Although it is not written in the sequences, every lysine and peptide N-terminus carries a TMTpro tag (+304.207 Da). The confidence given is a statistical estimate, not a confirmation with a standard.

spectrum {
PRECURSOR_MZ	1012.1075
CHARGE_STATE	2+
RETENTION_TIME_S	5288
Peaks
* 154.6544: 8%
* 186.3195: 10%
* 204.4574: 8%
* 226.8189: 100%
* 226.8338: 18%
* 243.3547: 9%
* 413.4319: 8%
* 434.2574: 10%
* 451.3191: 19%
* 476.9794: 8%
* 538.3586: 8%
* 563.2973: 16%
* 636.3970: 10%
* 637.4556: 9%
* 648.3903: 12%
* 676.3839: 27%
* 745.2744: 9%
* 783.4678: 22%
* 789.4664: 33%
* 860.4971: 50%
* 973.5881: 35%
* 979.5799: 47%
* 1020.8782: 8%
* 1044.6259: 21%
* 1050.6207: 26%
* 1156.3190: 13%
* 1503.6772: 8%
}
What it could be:
  EELLAIAPVFGQK, almost certain
Elemental formula: C82[13C]14H157N17[15N]4O25 | Theoretical neutral mass: 2022.2011 Da | Mass error: -0.3 ppm | Intensity explained: 59% | Bond coverage: 10 of 12 | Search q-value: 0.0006 | Observed mass: 2022.200 Da
Ions assigned: 451.3191 y1, 636.3970 y3, 783.4678 y4, 979.5799 y6, 1050.6207 y7, 434.2574 b1, 563.2973 b2, 676.3839 b3, 789.4664 b4, 860.4971 b5, 973.5881 b6, 1044.6259 b7, 648.3903 a3

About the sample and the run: The protease used was trypsin. MS instrument: Orbitrap Fusion Lumos.